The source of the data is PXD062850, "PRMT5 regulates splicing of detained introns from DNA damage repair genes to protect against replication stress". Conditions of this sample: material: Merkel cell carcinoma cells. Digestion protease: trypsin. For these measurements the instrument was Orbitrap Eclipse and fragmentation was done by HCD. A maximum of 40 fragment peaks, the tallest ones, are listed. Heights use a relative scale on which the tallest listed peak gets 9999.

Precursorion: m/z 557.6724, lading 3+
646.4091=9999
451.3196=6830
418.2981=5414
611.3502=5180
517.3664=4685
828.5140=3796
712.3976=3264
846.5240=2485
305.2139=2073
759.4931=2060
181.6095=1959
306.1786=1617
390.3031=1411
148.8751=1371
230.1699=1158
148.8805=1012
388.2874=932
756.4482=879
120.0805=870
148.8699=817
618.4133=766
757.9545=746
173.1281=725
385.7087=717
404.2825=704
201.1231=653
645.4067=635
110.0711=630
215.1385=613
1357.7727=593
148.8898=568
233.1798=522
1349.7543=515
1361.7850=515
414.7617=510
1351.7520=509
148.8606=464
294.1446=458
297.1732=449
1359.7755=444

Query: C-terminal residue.
It is lysine (K).

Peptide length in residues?
Length: 9 residues.

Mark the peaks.
451.3196	y1 +K[TMTpro]
611.3502	y2 +C[Carbamidomethyl]
306.1786	y2 2+
712.3976	y3 +T
418.2981	b1 +[TMTpro]-I
517.3664	b2 +V
646.4091	b3 +E
759.4931	b4 +I
846.5240	b5 +S
828.5140	b5-H2O
390.3031	a1
618.4133	a3
173.1281	int IS-CO
201.1231	int IS
215.1385	int LT
305.2139	cleaved tag

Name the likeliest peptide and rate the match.
#1 [TMTpro]-IVEISLTC[Carbamidomethyl]K[TMTpro] - 99%

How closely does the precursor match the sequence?
Error in ppm: +1.2 (calculated m/z 557.6717).

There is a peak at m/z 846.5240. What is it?
At m/z 846.5240: b5, corresponding to the first 5 residues (IVEIS), charge 1+.